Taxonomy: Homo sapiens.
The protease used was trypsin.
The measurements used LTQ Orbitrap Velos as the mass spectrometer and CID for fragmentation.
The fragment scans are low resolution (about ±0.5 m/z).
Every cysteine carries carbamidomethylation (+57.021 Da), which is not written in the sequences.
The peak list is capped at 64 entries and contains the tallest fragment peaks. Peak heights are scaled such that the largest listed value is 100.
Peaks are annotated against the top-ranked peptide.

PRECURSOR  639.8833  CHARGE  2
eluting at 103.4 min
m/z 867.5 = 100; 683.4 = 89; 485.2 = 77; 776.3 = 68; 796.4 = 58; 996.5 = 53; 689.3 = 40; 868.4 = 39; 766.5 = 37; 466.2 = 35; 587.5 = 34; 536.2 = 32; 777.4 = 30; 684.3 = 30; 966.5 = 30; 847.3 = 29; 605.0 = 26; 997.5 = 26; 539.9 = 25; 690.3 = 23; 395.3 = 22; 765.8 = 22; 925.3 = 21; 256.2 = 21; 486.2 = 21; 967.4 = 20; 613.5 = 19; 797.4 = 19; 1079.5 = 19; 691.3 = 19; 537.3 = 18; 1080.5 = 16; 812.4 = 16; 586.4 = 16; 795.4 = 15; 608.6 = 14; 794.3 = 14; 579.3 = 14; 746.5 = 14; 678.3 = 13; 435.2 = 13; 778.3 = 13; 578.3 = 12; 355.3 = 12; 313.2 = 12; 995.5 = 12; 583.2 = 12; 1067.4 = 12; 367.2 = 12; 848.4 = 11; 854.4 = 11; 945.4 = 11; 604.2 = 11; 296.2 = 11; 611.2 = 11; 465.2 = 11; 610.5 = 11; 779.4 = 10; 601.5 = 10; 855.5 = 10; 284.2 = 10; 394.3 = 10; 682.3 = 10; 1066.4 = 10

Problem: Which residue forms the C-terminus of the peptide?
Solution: R (arginine).

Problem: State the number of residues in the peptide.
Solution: The peptide has 11 residues.

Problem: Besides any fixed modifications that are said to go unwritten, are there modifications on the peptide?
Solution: Yes, the peptide is modified: a heavy SILAC label on R11.

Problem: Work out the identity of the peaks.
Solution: 435.2 = y3 +HLR(+10), 536.2 = y4 +T, 683.4 = y5 +F, 796.4 = y6 +I, 867.5 = y7 +A, 966.5 = y8 +V, 1079.5 = y9 +L, 313.2 = b3 +QAL, 296.2 = b3-17, 394.3 = b4-18, 465.2 = b5-18, 466.2 = b5-17, 578.3 = b6-18, 579.3 = b6-17, 684.3 = y5 iso1, 797.4 = y6 iso1, 868.4 = y7 iso1, 967.4 = y8 iso1

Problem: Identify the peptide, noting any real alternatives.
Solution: QALVAIFTHLR(+10) [99%]

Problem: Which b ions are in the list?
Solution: b3.

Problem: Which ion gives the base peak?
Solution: m/z 867.5 corresponds to y7, i.e. the last 7 residues (AIFTHLR), charge 1+.